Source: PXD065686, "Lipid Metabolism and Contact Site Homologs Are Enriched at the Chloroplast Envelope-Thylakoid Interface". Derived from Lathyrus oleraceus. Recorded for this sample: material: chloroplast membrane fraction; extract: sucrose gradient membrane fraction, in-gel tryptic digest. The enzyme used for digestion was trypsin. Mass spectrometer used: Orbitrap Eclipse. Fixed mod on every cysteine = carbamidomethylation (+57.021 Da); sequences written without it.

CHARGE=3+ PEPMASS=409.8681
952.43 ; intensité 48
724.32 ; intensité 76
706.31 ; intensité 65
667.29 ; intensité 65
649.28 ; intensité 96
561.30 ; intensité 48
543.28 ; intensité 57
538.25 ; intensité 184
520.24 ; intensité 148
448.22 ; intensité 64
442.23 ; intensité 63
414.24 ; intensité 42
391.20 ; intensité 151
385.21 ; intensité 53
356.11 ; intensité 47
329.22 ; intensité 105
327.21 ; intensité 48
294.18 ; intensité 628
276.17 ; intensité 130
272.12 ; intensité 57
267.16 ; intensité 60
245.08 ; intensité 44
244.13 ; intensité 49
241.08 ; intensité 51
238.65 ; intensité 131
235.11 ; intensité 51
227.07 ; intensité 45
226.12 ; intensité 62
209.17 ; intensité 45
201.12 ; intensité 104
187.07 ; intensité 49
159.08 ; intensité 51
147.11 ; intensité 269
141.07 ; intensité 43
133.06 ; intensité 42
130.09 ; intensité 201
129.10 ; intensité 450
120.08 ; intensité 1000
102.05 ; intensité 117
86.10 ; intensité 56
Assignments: y1 +K 147.11; y4 +DFE 538.25; b5 543.28; b8 +FDF 952.43; y1-H2O 129.10; y1-NH3 130.09; y4-H2O 520.24; b2-H2O 241.08; a1 102.05; int(KF) 276.17; int(KFD) 391.20; int(EVGK) 414.24; int(GKFD) 448.22; immonium F 120.08
Candidates, best first:
#1 EEVGKFDFEK (confidence 90%)
Elemental formula: C56H82N12O19; Theoretical neutral mass: 1226.5819 Da; Mass error: +0.4 ppm; Intensity explained: 57%; Bonds covered: 4 of 9; Protein match: Jasmonoyl--L-amino acid synthetase jar6 (KIW84_045425, A0A9D4XKD6); Position in protein: 3-12; Observed mass: 1226.582 Da; Order not fixed by the main ion series: E1-K5, D7-F8